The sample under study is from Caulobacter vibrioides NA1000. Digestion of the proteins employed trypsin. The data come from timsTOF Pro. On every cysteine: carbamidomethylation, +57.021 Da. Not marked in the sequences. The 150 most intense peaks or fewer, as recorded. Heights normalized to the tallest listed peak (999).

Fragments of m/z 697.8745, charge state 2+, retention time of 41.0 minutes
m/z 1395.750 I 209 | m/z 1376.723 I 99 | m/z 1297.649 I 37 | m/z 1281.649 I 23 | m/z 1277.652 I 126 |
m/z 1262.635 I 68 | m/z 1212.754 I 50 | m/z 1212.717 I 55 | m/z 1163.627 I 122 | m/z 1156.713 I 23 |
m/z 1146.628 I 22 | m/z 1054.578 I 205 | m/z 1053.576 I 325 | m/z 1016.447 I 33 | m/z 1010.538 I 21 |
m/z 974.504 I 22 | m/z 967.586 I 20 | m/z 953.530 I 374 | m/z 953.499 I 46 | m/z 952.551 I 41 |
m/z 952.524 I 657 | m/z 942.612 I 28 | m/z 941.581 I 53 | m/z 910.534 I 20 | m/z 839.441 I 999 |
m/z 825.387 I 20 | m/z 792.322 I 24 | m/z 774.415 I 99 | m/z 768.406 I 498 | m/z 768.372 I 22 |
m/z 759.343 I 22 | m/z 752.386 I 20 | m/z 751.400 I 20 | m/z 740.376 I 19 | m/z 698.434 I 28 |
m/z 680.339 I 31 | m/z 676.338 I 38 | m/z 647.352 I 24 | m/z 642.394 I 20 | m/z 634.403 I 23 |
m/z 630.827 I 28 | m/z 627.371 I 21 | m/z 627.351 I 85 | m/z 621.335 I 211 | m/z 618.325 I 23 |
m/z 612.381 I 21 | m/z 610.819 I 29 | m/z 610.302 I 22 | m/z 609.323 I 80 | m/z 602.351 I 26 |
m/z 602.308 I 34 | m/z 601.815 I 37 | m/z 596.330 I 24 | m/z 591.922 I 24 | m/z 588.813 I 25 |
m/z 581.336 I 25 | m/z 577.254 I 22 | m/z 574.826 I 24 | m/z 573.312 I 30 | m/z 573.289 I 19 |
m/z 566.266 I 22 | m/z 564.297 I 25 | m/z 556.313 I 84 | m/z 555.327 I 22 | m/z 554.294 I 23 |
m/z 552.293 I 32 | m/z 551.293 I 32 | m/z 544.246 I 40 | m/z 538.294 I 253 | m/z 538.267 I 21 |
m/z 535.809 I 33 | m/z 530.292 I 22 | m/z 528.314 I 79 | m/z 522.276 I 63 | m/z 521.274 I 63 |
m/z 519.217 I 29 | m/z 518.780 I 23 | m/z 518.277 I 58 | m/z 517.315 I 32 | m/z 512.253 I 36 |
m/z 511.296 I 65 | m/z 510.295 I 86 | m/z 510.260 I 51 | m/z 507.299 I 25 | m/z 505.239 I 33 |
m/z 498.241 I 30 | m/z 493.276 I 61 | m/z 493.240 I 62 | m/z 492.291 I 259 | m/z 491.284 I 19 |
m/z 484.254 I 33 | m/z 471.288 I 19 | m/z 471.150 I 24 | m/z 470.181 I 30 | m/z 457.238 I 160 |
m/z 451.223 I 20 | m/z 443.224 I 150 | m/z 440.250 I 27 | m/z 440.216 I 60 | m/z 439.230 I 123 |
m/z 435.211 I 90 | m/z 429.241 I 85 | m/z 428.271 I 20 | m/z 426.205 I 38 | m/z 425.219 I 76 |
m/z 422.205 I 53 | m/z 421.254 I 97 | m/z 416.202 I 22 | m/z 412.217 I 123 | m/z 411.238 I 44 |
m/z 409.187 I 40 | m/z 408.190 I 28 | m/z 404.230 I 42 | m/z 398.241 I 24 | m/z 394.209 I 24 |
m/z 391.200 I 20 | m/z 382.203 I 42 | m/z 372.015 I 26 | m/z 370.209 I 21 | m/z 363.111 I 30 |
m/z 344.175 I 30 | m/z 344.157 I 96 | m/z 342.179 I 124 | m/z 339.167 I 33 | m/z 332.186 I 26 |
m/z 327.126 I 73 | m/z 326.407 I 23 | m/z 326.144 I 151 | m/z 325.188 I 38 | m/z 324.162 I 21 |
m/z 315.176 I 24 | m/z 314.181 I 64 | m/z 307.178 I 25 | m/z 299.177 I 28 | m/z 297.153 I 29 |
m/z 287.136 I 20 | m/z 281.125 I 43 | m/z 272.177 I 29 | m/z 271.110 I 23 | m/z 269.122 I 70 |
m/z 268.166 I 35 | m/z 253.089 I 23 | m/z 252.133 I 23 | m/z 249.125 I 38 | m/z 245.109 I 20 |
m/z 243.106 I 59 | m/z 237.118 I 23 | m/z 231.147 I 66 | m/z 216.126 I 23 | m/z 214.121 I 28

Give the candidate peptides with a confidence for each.
VGGQTLAFEAFVR (prob. 0.99)

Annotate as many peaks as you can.
214.121 [b(3)+]; 269.122 [internal-GQT-H2O]; 287.136 [internal-GQT]; 314.181 [a(4)+]; 324.162 [b(4)-H2O+]; 342.179 [b(4)+]; 344.157 [internal-GGQT]; 404.230 [y(3)-NH3+]; 421.254 [y(3)+]; 425.219 [b(5)-H2O+]; 426.205 [b(5)-NH3+]; 443.224 [b(5)+]; 492.291 [y(4)+]; 518.277 [y(9)-H2O++]; 518.780 [y(9)-H2O++ 13C]; 528.314 [a(6)+]; 538.294 [b(6)-H2O+]; 556.313 [b(6)+]; 610.819 [y(11)-H2O++]; 621.335 [y(5)+]; 627.351 [b(7)+]; 768.406 [y(6)+]; 774.415 [b(8)+]; 839.441 [y(7)+]; 952.524 [y(8)+]; 953.530 [y(8)+ 13C]; 974.504 [b(10)+]; 1053.576 [y(9)+]; 1054.578 [y(9)+ 13C]; 1163.627 [y(10)-H2O+]; 1277.652 [y(12)-H2O+]

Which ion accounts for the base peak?
What appears at m/z 839.441 is y(7)+, namely the last 7 residues (AFEAFVR), charge 1+.

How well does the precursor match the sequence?
The expected m/z is 697.8750, making the error -0.7 ppm.